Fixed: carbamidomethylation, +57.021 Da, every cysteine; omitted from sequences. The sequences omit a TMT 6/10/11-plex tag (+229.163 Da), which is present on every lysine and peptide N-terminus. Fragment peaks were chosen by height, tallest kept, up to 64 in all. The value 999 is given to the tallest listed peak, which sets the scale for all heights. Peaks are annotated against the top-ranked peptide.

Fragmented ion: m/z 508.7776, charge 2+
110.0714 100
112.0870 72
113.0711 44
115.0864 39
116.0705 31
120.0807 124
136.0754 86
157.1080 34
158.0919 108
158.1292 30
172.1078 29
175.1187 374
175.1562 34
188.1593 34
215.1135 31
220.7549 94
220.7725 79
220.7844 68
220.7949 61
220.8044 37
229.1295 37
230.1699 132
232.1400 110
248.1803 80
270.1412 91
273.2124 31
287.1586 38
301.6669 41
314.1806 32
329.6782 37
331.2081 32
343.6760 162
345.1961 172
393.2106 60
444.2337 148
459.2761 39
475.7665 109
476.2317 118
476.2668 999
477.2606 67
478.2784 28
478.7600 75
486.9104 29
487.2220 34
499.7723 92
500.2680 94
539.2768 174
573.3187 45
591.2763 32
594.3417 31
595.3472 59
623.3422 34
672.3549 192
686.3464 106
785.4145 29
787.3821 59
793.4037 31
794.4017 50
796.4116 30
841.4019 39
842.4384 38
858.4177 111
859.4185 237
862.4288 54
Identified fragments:
m/z 110.0714: imm(H)
m/z 112.0870: imm(R-NH3)
m/z 120.0807: imm(F)
m/z 157.1080: y1-H2O
m/z 158.0919: y1-NH3
m/z 175.1187: y1
m/z 215.1135: y2-NH3
m/z 230.1699: tag ion
m/z 232.1400: y2
m/z 314.1806: y3-NH3
m/z 331.2081: y3
m/z 343.6760: b4++
m/z 345.1961: b1
m/z 393.2106: b5++
m/z 478.2784: y4
m/z 499.7723: precursor-H2O++
m/z 500.2680: precursor-NH3++
m/z 539.2768: b3
m/z 672.3549: y6
m/z 686.3464: b4
m/z 785.4145: b5
m/z 842.4384: b6
Assignment: DGHFVGR, almost certain, 98%
Chemical formula: C42[13C]4H70N13[15N]O12; Calculated monoisotopic mass: 1015.5402 Da; Precursor mass error: +0.4 ppm; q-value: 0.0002; Observed mass: 1015.541 Da; Residues whose order the peaks leave open: G2-H3

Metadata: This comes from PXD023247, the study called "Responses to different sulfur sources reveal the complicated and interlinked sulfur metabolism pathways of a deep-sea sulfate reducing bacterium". This sample is of Oceanidesulfovibrio marinus origin. Protease for the digest: trypsin. Fragmentation: HCD; instrument: Q Exactive Plus.